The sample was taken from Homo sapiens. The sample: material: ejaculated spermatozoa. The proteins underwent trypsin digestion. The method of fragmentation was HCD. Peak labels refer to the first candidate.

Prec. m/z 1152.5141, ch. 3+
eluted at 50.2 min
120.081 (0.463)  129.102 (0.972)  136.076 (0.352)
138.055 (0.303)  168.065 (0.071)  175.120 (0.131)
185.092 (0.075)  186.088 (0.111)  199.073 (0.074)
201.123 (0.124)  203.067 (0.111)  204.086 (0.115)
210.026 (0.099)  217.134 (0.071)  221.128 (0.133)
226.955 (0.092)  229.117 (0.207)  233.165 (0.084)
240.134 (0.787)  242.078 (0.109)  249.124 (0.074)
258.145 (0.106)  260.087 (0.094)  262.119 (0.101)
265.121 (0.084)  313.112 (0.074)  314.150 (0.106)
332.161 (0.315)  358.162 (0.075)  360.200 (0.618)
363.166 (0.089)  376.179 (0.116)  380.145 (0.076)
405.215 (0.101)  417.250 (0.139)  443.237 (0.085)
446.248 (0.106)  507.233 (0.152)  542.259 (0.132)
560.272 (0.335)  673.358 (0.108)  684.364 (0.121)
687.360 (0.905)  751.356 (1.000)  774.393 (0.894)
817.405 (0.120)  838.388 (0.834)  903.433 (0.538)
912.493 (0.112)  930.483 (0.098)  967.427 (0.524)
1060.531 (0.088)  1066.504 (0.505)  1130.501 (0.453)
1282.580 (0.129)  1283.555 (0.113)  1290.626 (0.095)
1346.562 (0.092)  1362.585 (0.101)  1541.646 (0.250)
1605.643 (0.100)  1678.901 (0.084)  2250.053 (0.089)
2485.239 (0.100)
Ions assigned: imm. F 120.081; imm. Y 136.076; y1 175.120; PS internal 185.092; NA internal 186.088; ID-CO internal 201.123; SD internal 203.067; TF-CO internal 221.128; ID internal 229.117; b2-H2O 240.134; GSD-H2O internal 242.078; TF internal 249.124; b2 258.145; GSD internal 260.087; FN internal 262.119; PSF-H2O internal 314.150; PSF internal 332.161; DLE internal 358.162; y4 360.200; TFN internal 363.166; y7²⁺ 376.179; SEY internal 380.145; y5-CH4SO 443.237; y5 507.233; PSFID internal 560.272; PSFIDL internal 673.358; b6-H2O 684.364; y7-CH4SO 687.360; y7 751.356; y8-CH4SO 774.393; b7 817.405; y8 838.388; y9-CH4SO 903.433; b8-H2O 912.493; b8 930.483; y9 967.427; y10 1130.501; b11-NH3 1290.626; y12 1346.562; y15-CH4SO 1541.646; y15 1605.643
Proposed peptide: EKPSFIDLETFNAGSDVGSDSEYESPFM[Oxidation]GGAR (confidence 90%)
Modified residues: oxidation on M28
Calculated monoisotopic mass: 3454.5147 Da
Stretches of unproven order: E1-K2, P3-D7, E9-V17, G18-D20, S21-E22, P26-F27, G29-A31